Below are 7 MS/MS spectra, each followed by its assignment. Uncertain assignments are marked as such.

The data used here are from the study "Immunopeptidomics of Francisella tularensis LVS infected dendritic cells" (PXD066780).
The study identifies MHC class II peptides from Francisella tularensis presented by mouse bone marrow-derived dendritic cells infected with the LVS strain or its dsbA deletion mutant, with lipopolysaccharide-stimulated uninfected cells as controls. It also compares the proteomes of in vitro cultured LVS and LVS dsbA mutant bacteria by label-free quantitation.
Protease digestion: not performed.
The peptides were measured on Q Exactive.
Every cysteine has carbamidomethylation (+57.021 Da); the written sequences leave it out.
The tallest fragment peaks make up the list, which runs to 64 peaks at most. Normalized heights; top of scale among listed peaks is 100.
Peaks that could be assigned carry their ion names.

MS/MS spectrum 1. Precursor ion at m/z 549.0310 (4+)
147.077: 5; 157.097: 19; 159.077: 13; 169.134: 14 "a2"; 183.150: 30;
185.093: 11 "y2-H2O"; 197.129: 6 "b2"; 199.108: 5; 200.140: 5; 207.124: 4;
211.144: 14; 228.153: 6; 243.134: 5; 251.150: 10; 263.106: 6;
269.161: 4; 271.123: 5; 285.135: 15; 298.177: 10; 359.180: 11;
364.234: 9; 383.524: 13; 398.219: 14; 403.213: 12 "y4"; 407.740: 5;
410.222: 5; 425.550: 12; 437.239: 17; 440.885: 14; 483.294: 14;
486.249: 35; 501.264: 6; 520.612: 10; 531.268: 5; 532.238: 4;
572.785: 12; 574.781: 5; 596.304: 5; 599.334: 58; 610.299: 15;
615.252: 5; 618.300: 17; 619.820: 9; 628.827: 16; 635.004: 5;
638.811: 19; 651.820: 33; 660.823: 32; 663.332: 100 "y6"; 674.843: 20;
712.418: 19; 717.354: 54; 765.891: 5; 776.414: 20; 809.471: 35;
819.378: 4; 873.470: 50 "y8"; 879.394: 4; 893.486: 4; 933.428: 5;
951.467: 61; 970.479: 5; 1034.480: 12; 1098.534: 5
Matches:
#1 VPGNPTPPMTPGSSIPPYLSPS, 0.60
#2 another sequence or form, 0.40
Measured neutral mass: 2192.095 Da

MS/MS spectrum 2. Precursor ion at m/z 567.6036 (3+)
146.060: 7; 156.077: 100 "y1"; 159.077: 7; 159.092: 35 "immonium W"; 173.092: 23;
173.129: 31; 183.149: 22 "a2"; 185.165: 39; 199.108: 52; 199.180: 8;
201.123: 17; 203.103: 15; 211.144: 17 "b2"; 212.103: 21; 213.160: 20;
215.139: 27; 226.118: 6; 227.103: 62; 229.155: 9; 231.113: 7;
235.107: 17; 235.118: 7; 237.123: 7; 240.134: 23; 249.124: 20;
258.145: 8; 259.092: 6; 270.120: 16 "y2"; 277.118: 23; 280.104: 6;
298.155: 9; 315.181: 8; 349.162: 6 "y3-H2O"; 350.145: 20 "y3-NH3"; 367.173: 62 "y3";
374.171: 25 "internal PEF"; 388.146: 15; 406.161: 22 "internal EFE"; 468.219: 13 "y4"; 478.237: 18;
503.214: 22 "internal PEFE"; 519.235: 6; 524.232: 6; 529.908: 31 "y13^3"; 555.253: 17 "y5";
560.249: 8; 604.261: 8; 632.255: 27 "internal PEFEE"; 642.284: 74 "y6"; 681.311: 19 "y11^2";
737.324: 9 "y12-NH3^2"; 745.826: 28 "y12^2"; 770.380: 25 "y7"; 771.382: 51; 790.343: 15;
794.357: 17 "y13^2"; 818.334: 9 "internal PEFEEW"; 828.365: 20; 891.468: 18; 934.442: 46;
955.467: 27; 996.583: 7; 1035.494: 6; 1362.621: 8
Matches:
#1 LPEFEEWKSSTPNH, 0.99
Elemental formula: C77H109N19O25
Theoretical neutral mass: 1699.7842 Da
Precursor error: +2.8 ppm
Measured neutral mass: 1699.789 Da
Residues the ladder does not order: F4-W7

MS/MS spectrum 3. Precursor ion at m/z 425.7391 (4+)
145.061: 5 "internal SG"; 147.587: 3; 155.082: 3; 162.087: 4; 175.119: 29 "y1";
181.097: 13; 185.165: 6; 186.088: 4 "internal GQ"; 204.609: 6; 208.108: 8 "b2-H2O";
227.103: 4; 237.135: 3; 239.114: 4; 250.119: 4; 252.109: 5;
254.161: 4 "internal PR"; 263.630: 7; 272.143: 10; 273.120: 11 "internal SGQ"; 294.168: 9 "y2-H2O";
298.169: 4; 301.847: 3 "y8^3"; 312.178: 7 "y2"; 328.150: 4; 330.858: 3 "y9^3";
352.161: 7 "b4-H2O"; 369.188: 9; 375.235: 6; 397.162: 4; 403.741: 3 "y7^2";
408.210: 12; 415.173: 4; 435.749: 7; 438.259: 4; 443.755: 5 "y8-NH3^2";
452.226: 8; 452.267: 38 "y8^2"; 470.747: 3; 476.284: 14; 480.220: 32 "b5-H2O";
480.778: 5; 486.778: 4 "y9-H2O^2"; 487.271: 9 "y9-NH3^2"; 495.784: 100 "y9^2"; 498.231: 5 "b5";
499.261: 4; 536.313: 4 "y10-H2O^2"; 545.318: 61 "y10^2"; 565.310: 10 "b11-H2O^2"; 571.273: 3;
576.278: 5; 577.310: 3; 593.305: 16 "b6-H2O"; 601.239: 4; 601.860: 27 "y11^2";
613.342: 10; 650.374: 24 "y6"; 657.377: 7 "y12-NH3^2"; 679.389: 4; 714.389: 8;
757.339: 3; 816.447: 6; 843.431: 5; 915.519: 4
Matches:
#1 QPSGQLVSPRPAGLHR, 0.99
Elemental formula: C73H122N26O21
Theoretical neutral mass: 1698.9278 Da
Precursor error: -0.3 ppm
Measured neutral mass: 1698.927 Da
Residues the ladder does not order: Q1-Q5, P11-L14

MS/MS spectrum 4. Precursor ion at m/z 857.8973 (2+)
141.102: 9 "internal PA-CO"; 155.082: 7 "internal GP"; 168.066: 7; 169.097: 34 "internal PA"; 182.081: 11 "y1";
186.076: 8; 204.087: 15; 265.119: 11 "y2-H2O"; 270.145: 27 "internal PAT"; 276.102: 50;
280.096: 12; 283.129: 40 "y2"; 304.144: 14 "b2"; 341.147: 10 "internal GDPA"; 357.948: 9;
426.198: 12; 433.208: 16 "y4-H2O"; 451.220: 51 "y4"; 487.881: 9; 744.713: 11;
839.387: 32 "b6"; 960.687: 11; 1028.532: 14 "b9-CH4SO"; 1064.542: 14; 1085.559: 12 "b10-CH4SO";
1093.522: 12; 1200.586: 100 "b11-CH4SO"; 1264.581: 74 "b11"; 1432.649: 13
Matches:
#1 M[Oxidation]RPFYQGPVGDPATY, 0.90
Elemental formula: C78H111N19O23S
Theoretical neutral mass: 1713.7821 Da
Precursor error: -1.2 ppm
Measured neutral mass: 1713.780 Da
Residues the ladder does not order: M1-R2, P3-Q6, G7-D11, P12-A13

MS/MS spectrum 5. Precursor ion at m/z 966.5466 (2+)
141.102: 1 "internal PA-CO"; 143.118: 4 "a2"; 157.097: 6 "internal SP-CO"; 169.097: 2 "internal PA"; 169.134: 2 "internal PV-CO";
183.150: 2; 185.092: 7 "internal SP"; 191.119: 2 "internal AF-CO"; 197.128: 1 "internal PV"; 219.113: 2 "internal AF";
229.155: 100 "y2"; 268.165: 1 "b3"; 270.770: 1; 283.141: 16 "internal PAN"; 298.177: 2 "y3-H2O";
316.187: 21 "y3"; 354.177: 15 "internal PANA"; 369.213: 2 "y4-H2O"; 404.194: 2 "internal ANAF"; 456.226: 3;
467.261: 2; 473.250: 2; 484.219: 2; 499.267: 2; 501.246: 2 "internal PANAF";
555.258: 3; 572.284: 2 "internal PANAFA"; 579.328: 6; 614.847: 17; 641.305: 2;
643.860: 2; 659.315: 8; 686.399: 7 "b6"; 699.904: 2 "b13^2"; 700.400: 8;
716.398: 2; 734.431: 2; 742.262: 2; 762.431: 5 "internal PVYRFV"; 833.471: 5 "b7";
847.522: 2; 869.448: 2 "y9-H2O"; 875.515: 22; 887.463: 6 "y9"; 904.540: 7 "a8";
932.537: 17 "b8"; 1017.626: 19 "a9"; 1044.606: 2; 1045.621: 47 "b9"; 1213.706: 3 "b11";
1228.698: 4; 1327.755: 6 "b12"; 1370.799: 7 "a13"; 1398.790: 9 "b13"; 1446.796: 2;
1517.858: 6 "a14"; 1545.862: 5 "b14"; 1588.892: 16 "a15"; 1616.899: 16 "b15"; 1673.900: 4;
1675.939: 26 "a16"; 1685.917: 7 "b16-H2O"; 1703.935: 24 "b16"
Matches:
#1 GIPVYRFVLPANAFASPL, 0.99
Elemental formula: C94H142N22O22
Theoretical neutral mass: 1931.0669 Da
Precursor error: +6.1 ppm
Measured neutral mass: 1931.079 Da
Residues the ladder does not order: G1-P3, V4-R6, P10-A11, P17-L18

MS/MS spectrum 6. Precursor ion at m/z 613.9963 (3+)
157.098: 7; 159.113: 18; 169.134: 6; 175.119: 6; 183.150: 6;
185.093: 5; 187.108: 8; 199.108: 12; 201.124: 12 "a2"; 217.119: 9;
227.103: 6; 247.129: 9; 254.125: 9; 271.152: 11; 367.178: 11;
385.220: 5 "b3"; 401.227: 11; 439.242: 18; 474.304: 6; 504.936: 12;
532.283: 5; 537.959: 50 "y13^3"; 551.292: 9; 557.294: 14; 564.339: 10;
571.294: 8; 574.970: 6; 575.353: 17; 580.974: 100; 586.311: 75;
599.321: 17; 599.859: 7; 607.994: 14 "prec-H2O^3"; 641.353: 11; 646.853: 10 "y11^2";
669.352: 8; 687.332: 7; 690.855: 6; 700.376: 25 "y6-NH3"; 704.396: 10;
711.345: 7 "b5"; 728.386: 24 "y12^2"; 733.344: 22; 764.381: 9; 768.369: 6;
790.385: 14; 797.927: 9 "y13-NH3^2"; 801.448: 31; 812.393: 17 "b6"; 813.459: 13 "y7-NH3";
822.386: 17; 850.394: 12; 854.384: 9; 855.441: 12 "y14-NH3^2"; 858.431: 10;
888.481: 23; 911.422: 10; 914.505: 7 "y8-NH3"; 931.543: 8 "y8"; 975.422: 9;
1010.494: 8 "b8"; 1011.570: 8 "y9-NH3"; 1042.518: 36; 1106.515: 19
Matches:
#1 LDRYYTPTISRERAV, 0.90
Elemental formula: C81H130N24O25
Theoretical neutral mass: 1838.9639 Da
Precursor error: +1.7 ppm
Measured neutral mass: 1838.967 Da
Residues the ladder does not order: L1-D2, I9-V15

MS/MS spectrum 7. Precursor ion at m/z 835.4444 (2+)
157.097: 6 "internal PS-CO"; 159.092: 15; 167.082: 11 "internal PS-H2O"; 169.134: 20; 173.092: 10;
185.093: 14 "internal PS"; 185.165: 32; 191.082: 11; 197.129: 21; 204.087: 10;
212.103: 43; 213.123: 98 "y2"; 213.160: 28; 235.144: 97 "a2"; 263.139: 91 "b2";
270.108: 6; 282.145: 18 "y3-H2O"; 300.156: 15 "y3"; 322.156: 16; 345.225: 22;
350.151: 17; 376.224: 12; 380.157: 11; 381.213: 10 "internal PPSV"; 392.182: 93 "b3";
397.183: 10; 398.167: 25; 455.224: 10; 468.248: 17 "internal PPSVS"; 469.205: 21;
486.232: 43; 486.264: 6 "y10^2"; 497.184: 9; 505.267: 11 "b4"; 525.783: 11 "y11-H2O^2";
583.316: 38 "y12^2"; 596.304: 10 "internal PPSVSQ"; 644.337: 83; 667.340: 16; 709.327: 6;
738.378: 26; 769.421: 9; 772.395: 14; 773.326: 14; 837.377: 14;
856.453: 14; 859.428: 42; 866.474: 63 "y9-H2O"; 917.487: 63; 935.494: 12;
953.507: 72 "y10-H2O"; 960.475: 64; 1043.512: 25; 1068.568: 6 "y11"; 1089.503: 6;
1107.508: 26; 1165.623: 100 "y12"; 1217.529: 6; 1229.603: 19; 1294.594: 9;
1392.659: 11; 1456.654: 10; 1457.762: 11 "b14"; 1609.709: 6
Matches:
#1 YVELPPSVSQAAKSPP, 0.90
Elemental formula: C76H120N18O24
Theoretical neutral mass: 1668.8723 Da
Precursor error: +1.2 ppm
Measured neutral mass: 1668.874 Da
Residues the ladder does not order: Y1-V2, S7-K13